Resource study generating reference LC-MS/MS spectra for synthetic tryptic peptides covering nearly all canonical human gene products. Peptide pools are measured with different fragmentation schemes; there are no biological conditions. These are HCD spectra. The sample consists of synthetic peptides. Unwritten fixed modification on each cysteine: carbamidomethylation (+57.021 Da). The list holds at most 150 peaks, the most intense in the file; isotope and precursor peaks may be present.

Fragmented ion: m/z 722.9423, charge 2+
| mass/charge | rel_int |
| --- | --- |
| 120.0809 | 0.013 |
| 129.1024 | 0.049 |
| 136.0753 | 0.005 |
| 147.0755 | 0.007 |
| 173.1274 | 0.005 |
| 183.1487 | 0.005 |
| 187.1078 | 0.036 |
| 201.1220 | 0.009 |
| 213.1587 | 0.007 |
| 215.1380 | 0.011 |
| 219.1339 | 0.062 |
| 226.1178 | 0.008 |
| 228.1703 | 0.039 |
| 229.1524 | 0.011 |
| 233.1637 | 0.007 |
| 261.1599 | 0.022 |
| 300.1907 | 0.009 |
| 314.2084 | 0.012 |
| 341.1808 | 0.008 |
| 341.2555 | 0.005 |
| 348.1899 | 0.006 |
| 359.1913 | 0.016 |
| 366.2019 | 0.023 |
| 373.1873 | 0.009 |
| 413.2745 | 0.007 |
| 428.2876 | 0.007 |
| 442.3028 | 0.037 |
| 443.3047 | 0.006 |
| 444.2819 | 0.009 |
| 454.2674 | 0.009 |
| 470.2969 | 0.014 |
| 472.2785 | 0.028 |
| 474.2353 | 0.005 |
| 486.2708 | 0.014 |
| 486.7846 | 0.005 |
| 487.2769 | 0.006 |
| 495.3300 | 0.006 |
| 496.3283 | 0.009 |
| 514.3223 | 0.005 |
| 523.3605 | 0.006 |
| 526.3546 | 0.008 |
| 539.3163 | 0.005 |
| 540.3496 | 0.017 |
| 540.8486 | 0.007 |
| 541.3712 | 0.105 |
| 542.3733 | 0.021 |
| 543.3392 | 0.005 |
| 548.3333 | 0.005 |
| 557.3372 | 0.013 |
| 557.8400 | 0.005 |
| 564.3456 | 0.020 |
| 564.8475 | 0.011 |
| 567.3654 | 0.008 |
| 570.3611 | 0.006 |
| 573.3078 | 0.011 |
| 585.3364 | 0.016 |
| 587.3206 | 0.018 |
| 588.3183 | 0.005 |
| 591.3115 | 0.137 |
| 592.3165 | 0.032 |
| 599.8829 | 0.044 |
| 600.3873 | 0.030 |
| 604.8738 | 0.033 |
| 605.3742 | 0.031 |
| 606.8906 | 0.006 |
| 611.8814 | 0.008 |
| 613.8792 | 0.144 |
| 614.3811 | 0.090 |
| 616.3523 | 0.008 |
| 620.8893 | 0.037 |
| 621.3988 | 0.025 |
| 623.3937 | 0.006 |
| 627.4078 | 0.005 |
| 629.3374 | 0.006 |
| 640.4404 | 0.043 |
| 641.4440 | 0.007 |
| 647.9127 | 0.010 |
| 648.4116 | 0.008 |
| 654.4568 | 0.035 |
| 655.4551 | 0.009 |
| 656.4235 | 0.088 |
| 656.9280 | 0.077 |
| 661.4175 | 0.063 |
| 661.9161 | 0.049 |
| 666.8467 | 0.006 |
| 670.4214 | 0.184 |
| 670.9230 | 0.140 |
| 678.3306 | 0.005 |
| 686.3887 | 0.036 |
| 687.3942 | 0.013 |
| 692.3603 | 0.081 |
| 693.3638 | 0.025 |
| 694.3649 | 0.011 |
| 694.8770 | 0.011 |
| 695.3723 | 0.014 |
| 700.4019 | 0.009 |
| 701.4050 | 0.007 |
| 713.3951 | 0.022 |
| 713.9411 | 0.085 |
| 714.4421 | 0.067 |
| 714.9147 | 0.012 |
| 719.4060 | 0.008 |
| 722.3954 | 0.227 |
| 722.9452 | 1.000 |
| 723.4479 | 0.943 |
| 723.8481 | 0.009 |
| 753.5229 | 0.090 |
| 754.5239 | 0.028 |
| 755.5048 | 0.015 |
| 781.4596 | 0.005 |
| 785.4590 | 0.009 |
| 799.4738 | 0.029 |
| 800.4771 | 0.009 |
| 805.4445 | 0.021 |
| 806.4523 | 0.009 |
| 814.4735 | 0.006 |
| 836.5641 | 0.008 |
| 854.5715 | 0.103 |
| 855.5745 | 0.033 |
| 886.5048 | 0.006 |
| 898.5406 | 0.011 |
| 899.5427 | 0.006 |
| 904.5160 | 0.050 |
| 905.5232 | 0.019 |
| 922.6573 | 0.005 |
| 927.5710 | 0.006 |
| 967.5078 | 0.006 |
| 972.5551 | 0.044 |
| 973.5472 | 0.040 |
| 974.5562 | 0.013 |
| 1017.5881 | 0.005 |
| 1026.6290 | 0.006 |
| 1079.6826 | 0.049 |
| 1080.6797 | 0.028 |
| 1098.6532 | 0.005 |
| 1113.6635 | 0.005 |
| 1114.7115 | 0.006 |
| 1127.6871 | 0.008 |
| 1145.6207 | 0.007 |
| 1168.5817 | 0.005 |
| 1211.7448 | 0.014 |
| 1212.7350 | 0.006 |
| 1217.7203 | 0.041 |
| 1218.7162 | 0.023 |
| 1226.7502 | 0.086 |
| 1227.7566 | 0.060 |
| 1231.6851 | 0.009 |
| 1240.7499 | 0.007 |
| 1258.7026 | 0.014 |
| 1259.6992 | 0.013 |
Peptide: VKLSIVLTPQFLS
Confidence: 99%
Modified residues: none; Elemental formula: C69H117N15O18; Monoisotopic mass: 1443.8701 Da; Matched intensity: 75%; Backbone bonds with an ion: 10 of 12; Measured neutral mass: 1443.870 Da; Residues whose order the peaks leave open: V1-K2, P9-Q10
Fragment ions:
120.0809,Imm-F
201.1220,y2-H2O
213.1587,internal IV
215.1380,internal LT
219.1339,y2
226.1178,internal PQ
228.1703,b2
233.1637,internal FL-CO
261.1599,internal FL
300.1907,internal SIV
314.2084,internal LSI
341.2555,b3
348.1899,y3-H2O
366.2019,y3
373.1873,internal PQF
413.2745,internal LSIV
428.2876,b4
442.3028,internal KLSI
443.3047,internal KLSI iso1
474.2353,internal TPQF
486.2708,internal PQFL
487.2769,internal PQFL iso1
523.3605,b5-H2O
540.3496,b10^2
540.8486,b10^2 iso1
541.3712,b5
542.3733,b5 iso1
573.3078,y5-H2O
591.3115,y5
592.3165,y5 iso1
604.8738,b11-H2O^2
605.3742,b11-H2O^2 iso1
613.8792,b11^2
614.3811,b11^2 iso1
640.4404,b6
641.4440,b6 iso1
661.4175,b12-H2O^2
661.9161,b12-H2O^2 iso1
670.4214,b12^2
670.9230,b12^2 iso1
692.3603,y6
693.3638,y6 iso1
694.3649,y6 iso2
713.9411,precursor-H2O^2
714.4421,precursor-H2O^2 iso1
722.9452,precursor^2
723.4479,precursor^2 iso1
753.5229,b7
754.5239,b7 iso1
805.4445,y7
806.4523,y7 iso1
836.5641,b8-H2O
854.5715,b8
855.5745,b8 iso1
886.5048,y8-H2O
904.5160,y8
905.5232,y8 iso1
1079.6826,b10
1080.6797,b10 iso1
1217.7203,y11
1218.7162,y11 iso1
1226.7502,b11
1227.7566,b11 iso1